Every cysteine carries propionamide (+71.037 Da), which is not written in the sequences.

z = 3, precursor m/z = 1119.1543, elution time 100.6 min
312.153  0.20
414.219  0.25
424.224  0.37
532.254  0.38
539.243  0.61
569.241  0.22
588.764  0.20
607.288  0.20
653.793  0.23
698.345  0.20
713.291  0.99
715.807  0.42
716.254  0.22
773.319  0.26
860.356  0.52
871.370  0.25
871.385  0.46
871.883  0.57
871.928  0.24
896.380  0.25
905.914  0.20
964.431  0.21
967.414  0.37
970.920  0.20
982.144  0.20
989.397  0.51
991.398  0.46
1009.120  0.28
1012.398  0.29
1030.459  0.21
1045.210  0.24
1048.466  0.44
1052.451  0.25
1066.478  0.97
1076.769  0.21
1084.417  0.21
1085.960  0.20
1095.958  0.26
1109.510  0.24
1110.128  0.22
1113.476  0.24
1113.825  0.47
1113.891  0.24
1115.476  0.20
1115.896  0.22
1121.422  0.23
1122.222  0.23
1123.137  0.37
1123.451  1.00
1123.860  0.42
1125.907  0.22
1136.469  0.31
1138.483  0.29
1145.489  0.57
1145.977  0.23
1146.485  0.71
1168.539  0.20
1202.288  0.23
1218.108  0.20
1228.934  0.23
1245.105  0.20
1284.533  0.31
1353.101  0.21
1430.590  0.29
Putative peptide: YWTVGSDSAVTSSGDTPVDFFFEFCDYNK
Certainty: 0.90
Modified residues: only the fixed ones | Chemical formula: C153H207N33O51S | Monoisotopic mass: 3354.4339 Da | Precursor error: +2.1 ppm | Explained intensity: 44% | Backbone bonds with an ion: 13 of 28 | Protein: Fascin (FSCN1, Q16658) | Observed mass: 3354.441 Da | Residues the ladder does not order: Y1-G5, S6-S8, T11-T16, P17-V18, Y27-K29
Ion assignments:
internal-PVD	312.153
y3	424.224
b4-H2O	532.254
y4	539.243
b5	607.288
y5	713.291
y10²⁺	715.807
y11²⁺	773.319
y6	860.356
y13²⁺	871.385
y13²⁺+i	871.883
b8	896.380
b9	967.414
y15-NH3²⁺	970.920
y7	989.397
b10-H2O	1048.466
b10	1066.478
y18-H2O²⁺	1085.960
precursor-NH3³⁺	1113.476
y8	1136.469
y19²⁺	1145.489
y10	1430.590

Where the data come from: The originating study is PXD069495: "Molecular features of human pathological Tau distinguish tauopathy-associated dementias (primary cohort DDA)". The sample under study is from Homo sapiens. Sample details: material: cerebral cortex; clinical group: chronic traumatic encephalopathy; extract: sarkosyl-insoluble fraction. The protease used was trypsin. Data were collected on timsTOF Pro.